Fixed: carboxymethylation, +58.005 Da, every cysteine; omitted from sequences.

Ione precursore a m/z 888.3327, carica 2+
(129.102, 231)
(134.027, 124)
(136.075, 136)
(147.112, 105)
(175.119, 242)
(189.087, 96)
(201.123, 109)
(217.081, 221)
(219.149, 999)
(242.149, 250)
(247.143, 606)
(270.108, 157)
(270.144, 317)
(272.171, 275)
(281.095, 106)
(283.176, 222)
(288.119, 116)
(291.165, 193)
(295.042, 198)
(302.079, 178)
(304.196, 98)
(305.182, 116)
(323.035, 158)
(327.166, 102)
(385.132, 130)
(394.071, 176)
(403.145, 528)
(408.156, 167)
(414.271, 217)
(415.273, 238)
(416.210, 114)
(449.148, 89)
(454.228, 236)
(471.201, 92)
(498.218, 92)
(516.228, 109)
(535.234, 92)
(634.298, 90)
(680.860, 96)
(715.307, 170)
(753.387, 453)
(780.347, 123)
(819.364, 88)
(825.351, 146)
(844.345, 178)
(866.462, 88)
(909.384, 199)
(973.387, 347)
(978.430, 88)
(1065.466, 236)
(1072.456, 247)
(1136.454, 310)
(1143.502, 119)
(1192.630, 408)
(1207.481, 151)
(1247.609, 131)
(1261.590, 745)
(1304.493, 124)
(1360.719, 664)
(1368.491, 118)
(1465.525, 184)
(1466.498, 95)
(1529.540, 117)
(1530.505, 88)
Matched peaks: 129.102 [y1-H2O], 136.075 [imm(Y)], 147.112 [y1], 219.149 [a2], 247.143 [b2], 291.165 [y3], 394.071 [internal-CCA], 408.156 [b3], 454.228 [y4], 715.307 [y6], 780.347 [y7-CH4SO], 844.345 [y7], 973.387 [y8], 1072.456 [y9-CH4SO], 1136.454 [y9], 1207.481 [y10], 1368.491 [y11], 1465.525 [y12-CH4SO]
First choice: VFCCAYEENM(+15.99)YGSK - 99%
Mods: oxidation on M10
Precursor error: -0.9 ppm
Intensity explained: 35%
Backbone bonds with an ion: 10 of 13
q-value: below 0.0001
From protein: Gamma-aminobutyric acid type B receptor subunit 2 (GABBR2, A0A2R8M2U4)
Residues: 263-276
Further peaks fit a co-eluting peptide: DTADLPVSTQDVTGDDK, 2+, precursor 888.91. Ions: 217.081 [b2], 288.119 [b3], 403.145 [b4], 516.228 [b5], 535.234 [y5], 634.298 [y6], 978.430 [y9], 1065.466 [y10], 1261.590 [y12]

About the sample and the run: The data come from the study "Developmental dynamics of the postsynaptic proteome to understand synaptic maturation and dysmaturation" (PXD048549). Species in the dataset: Callithrix jacchus and Mus musculus. The study tracks how the protein composition of the postsynaptic density changes during brain development in mice (2 to 12 weeks) and common marmosets (0 to 24 months) using label-free proteomics of purified postsynaptic density fractions. This dataset holds a single marmoset brain run, so it supports no within-dataset comparison. Sample details: health: normal; time: adult; extract: postsynaptic density fraction. The protease here was trypsin. Fragmentation by HCD; spectra measured on Q Exactive HF-X.